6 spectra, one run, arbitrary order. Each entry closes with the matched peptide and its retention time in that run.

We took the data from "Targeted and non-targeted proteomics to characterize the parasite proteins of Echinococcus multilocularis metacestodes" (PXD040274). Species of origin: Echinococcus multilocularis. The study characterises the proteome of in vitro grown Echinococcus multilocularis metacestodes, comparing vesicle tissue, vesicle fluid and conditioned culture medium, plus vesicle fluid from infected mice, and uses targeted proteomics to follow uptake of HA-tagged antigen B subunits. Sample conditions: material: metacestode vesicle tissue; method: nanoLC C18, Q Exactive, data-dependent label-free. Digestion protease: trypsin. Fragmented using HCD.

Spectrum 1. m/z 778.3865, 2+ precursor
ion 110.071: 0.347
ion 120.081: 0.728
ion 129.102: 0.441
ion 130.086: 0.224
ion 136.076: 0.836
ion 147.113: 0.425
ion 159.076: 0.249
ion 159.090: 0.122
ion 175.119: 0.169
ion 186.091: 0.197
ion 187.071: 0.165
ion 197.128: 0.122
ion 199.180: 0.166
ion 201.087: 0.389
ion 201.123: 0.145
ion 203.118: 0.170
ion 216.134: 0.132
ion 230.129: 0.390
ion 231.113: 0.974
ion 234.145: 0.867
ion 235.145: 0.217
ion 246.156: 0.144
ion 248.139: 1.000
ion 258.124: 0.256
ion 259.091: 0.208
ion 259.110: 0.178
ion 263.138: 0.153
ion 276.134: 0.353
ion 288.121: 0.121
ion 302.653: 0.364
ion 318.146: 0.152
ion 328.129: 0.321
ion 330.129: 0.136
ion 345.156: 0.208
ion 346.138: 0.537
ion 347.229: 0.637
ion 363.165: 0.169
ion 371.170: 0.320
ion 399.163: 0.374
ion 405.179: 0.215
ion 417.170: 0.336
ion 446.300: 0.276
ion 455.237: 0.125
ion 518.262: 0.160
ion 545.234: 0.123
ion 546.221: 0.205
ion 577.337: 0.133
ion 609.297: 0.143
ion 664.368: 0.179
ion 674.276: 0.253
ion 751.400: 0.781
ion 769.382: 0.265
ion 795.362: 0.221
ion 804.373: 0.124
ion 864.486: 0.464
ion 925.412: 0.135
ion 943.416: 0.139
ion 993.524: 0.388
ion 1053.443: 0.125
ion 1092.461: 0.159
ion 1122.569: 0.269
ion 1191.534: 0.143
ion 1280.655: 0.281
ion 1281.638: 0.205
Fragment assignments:
  147.113 y(1)
  234.145 y(2)
  347.229 y(3)
  446.300 y(4)
  577.337 y(5)
  664.368 y(6)
  751.400 y(7)
  864.486 y(8)
  993.524 y(9)
  1122.569 y(10)
  276.134 b(2)
  363.165 b(3)
  129.102 y(1)-H2O
  130.086 y(1)-NH3
  216.134 y(2)-H2O
  258.124 b(2)-H2O
  259.110 b(2)-NH3
  345.156 b(3)-H2O
  346.138 b(3)-NH3
  545.234 b(5)-H2O
  546.221 b(5)-NH3
  674.276 b(6)-H2O
  1092.461 b(10)-H2O
  1191.534 b(11)-H2O
  248.139 a(2)
  769.382 precursor-H2O 2+
  159.076 int SA
  201.087 int AE
  201.123 int IS
  259.091 int EE
  288.121 int SAE
  318.146 int SMV
  330.129 int AEE
  405.179 int SSMV
  120.081 F immonium
Best match: QFSAEEISSMVLSK
ID confidence: 99%
Next best: none close
Eluted at 40.3 min

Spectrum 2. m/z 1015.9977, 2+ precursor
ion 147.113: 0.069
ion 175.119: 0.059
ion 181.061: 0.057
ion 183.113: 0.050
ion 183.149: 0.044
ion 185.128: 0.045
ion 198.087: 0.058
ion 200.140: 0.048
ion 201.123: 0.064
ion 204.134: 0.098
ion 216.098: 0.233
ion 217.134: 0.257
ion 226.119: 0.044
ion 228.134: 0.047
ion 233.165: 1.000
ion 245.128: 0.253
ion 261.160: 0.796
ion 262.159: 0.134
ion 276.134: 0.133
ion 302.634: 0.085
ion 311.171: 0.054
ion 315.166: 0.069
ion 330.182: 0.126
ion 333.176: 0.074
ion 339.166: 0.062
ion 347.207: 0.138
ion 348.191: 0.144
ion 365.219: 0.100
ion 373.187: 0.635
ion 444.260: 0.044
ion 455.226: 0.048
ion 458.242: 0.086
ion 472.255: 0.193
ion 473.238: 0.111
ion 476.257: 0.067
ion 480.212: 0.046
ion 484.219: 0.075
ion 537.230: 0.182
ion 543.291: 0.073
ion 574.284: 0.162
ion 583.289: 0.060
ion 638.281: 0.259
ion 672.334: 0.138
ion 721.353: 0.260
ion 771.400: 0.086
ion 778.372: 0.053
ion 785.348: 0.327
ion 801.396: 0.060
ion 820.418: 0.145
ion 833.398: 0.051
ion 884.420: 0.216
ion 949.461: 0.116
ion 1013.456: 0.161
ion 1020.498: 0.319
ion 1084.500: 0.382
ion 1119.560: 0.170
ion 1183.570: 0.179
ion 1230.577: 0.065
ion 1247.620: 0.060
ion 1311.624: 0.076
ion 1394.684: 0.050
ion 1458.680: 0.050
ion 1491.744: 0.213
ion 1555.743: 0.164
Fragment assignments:
  147.113 y(1)
  204.134 y(2)
  333.176 y(3)
  480.212 y(4)
  537.230 y(5)
  638.281 y(6)
  785.348 y(7)
  884.420 y(8)
  1013.456 y(9)
  1084.500 y(10)
  1183.570 y(11)
  1311.624 y(12)
  1458.680 y(13)
  1555.743 y(14)
  778.372 y(14) 2+
  261.160 b(2)
  348.191 b(3)
  476.257 b(4)
  315.166 y(3)-H2O
  473.238 y(5)-CH4SO
  574.284 y(6)-CH4SO
  721.353 y(7)-CH4SO
  820.418 y(8)-CH4SO
  949.461 y(9)-CH4SO
  1020.498 y(10)-CH4SO
  1119.560 y(11)-CH4SO
  583.289 y(11)-H2O 2+
  1247.620 y(12)-CH4SO
  1491.744 y(14)-CH4SO
  833.398 y(15)-H2O 2+
  330.182 b(3)-H2O
  458.242 b(4)-H2O
  233.165 a(2)
  183.113 int LS-H2O
  198.087 int SQ-H2O
  200.140 int QV-CO
  201.123 int LS
  216.098 int SQ
  217.134 int PF-CO
  226.119 int QP
  228.134 int QV
  245.128 int PF
  276.134 int FQ
  373.187 int QPF
  472.255 int PFQV
  543.291 int PFQVA
  672.334 int PFQVAE
Best match: FLSQPFQVAEVFTGM(+15.99)EGK
ID confidence: 99%
Next best: none close
Eluted at 44.0 min

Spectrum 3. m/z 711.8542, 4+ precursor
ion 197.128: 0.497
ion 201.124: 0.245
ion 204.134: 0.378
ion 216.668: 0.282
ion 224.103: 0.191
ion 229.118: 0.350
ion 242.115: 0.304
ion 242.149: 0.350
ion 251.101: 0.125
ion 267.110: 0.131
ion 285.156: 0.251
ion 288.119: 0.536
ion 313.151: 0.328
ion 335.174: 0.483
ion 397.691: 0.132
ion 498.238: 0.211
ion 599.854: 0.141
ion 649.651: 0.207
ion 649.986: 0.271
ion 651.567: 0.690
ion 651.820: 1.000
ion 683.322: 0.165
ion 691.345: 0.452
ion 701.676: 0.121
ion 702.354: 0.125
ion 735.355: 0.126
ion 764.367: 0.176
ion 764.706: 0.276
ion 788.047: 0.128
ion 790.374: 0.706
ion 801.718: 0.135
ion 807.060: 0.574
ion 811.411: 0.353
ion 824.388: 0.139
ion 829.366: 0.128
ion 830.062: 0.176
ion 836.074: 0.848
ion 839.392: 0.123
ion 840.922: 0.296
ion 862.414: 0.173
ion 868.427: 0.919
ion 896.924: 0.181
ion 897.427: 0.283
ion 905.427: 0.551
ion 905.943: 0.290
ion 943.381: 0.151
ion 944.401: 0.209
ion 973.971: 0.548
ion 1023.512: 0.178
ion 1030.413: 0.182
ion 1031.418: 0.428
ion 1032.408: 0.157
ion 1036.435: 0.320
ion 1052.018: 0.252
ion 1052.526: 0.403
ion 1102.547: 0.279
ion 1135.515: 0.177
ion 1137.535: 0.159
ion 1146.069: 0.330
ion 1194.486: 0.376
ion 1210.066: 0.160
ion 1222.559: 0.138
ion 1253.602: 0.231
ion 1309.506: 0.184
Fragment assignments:
  204.134 y(2)
  335.174 y(3)
  498.238 y(4)
  683.322 y(6)
  811.411 y(7)
  691.345 y(12) 2+
  840.922 y(15) 2+
  905.427 y(16) 2+
  973.971 y(17) 2+
  649.651 y(17) 3+
  1023.512 y(18) 2+
  1052.018 y(19) 2+
  701.676 y(19) 3+
  1102.547 y(20) 2+
  735.355 y(20) 3+
  1146.069 y(21) 2+
  764.367 y(21) 3+
  788.047 y(22) 3+
  1210.066 y(23) 2+
  807.060 y(23) 3+
  1253.602 y(24) 2+
  836.074 y(24) 3+
  868.427 y(25) 3+
  651.567 y(25) 4+
  242.149 b(3)
  397.691 y(7)-NH3 2+
  896.924 y(16)-NH3 2+
  1137.535 y(21)-NH3 2+
  197.128 int VP
  201.124 int VE-CO
  224.103 int PSG-H2O
  229.118 int VE
  242.115 int PSG
  267.110 int HE
  313.151 int PSGA
  649.986 y(17) 3+ isotope
  651.820 y(25) 4+ isotope
  764.706 y(21) 3+ isotope
  897.427 y(16)-NH3 2+ isotope
  1052.526 y(19) 2+ isotope
Best match: AAVPSGASTGVHEAVELRDADKNAYMGK
ID confidence: 99%
Next best: none close
Likely interfering peptide: SAEVMDPSADWSK/2 at m/z 711.81, with b(3) 288.119, y(7) 790.374, y(9) 1036.435, y(10) 1135.515
Eluted at 27.6 min

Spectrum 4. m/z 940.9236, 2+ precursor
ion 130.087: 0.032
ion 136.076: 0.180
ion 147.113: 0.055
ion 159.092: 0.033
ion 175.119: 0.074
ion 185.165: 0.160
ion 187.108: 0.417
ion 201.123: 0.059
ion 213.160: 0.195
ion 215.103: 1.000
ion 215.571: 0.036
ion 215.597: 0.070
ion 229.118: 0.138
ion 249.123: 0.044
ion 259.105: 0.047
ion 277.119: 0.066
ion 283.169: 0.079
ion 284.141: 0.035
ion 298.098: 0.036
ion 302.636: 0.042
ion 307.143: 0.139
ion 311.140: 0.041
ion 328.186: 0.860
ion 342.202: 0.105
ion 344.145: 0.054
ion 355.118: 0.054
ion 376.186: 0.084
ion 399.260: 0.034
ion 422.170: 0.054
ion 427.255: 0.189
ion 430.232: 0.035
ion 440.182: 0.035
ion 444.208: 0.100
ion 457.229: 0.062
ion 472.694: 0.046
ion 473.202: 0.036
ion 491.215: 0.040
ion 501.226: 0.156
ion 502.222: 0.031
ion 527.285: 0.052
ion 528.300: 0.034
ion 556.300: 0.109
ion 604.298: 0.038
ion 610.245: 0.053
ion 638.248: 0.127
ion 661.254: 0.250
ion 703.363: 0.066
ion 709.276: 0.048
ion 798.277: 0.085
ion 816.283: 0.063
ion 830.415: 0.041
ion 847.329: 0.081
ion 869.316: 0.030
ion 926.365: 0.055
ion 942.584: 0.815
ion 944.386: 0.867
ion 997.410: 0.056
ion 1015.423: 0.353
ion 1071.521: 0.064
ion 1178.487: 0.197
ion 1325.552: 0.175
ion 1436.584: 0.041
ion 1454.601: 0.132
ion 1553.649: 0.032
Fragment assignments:
  147.113 y(1)
  307.143 y(2)
  444.208 y(3)
  501.226 y(4)
  661.254 y(5)
  847.329 y(6)
  944.386 y(7)
  472.694 y(7) 2+
  1015.423 y(8)
  1178.487 y(9)
  1325.552 y(10)
  1454.601 y(11)
  1553.649 y(12)
  215.103 b(2)
  328.186 b(3)
  427.255 b(4)
  556.300 b(5)
  703.363 b(6)
  130.087 y(1)-NH3
  1436.584 y(11)-H2O
  187.108 a(2)
  399.260 a(4)
  528.300 a(5)
  185.165 int VL-CO
  201.123 int VE-CO
  213.160 int VL
  229.118 int VE
  249.123 int EF-CO
  277.119 int EF
  284.141 int PW
  298.098 int HC(+57.02)
  311.140 int FY
  342.202 int LVE
  355.118 int C(+57.02)GH
  376.186 int VEF
  422.170 int EFY-H2O
  440.182 int EFY
  638.248 int PWC(+57.02)GH
  798.277 int PWC(+57.02)GHC(+57.02)
  136.076 Y immonium
  159.092 W immonium
Best match: DVLVEFYAPWC(+57.02)GHC(+57.02)K
ID confidence: 99%
Next best: none close
Eluted at 39.6 min

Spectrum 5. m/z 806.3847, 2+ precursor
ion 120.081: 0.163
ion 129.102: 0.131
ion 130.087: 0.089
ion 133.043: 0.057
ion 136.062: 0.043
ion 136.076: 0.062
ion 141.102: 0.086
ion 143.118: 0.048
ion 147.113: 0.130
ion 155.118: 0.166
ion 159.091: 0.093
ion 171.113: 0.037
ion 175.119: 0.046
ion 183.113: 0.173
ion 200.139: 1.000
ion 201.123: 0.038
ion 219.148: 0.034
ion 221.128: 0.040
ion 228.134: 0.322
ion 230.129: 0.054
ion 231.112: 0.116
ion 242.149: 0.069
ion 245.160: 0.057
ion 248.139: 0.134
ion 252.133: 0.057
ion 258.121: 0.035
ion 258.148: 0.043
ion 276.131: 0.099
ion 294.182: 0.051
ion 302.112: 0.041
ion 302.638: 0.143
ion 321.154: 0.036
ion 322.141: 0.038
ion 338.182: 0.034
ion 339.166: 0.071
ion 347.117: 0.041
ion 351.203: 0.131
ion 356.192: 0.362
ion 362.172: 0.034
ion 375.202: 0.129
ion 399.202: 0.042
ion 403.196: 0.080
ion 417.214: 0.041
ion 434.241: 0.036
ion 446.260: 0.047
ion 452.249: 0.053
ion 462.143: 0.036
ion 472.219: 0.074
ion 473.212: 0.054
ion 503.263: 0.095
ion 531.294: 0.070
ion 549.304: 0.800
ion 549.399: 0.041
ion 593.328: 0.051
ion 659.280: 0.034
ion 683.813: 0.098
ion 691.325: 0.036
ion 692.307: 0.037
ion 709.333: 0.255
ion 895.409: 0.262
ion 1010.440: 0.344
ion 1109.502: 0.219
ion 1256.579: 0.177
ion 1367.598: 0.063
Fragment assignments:
  147.113 y(1)
  294.182 y(2)
  351.203 y(3)
  452.249 y(4)
  549.304 y(5)
  709.333 y(6)
  895.409 y(7)
  1010.440 y(8)
  1109.502 y(9)
  1256.579 y(10)
  228.134 b(2)
  356.192 b(3)
  503.263 b(4)
  129.102 y(1)-H2O
  130.087 y(1)-NH3
  434.241 y(4)-H2O
  531.294 y(5)-H2O
  691.325 y(6)-H2O
  692.307 y(6)-NH3
  1367.598 y(11)-NH3
  683.813 y(11)-H2O 2+
  338.182 b(3)-H2O
  339.166 b(3)-NH3
  200.139 a(2)
  242.149 int IQ
  302.112 int DW
  347.117 int WC(+57.02)
  362.172 int FVD
  375.202 int QFV
  403.196 int PTGF
  462.143 int DWC(+57.02)
  120.081 F immonium
  133.043 C(cam) immonium
  159.091 W immonium
Best match: NIQFVDWC(+57.02)PTGFK
ID confidence: 99%
Next best: none close
Eluted at 40.4 min

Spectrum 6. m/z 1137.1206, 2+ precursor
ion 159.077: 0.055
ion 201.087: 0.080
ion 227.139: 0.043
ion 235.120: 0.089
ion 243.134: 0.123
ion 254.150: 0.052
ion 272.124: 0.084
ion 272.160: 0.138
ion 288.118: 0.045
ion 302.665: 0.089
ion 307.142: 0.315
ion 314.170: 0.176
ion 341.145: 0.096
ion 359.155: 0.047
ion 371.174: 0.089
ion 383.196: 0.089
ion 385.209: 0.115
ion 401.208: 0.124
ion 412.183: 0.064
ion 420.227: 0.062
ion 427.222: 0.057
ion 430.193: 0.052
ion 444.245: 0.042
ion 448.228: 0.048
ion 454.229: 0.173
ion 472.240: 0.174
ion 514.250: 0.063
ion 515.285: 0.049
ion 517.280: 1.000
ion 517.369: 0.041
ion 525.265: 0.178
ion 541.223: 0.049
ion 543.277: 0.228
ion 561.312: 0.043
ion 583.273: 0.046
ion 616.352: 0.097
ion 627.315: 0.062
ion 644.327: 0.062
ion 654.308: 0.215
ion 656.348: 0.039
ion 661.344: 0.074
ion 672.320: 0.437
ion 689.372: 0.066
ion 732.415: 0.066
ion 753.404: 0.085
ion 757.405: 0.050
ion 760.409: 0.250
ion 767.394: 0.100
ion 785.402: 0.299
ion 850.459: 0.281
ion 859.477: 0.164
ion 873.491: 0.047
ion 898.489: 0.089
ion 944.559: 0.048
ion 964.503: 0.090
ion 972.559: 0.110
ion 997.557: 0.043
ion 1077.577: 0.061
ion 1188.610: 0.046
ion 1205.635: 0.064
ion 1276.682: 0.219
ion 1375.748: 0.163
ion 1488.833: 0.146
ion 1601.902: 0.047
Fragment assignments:
  307.142 y(2)
  420.227 y(3)
  517.280 y(4)
  616.352 y(5)
  753.404 y(6)
  850.459 y(7)
  964.503 y(8)
  1077.577 y(9)
  1205.635 y(10)
  1276.682 y(11)
  1375.748 y(12)
  1488.833 y(13)
  159.077 b(2)
  272.160 b(3)
  472.240 b(5)
  543.277 b(6)
  672.320 b(7)
  785.402 b(8)
  898.489 b(9)
  997.557 b(10)
  1188.610 y(10)-NH3
  254.150 b(3)-H2O
  383.196 b(4)-H2O
  454.229 b(5)-H2O
  525.265 b(6)-H2O
  654.308 b(7)-H2O
  767.394 b(8)-H2O
  444.245 a(5)
  515.285 a(6)
  644.327 a(7)
  757.405 a(8)
  201.087 int EA
  235.120 int PH
  243.134 int LE
  272.124 int EAA
  314.170 int ALE
  371.174 int PLC(+57.02)
  385.209 int ALEA
  448.228 int NPHV
Best match: SALEAAEIIVAQINPHVPLC(+57.02)K
ID confidence: 99%
Next best: none close
Eluted at 47.1 min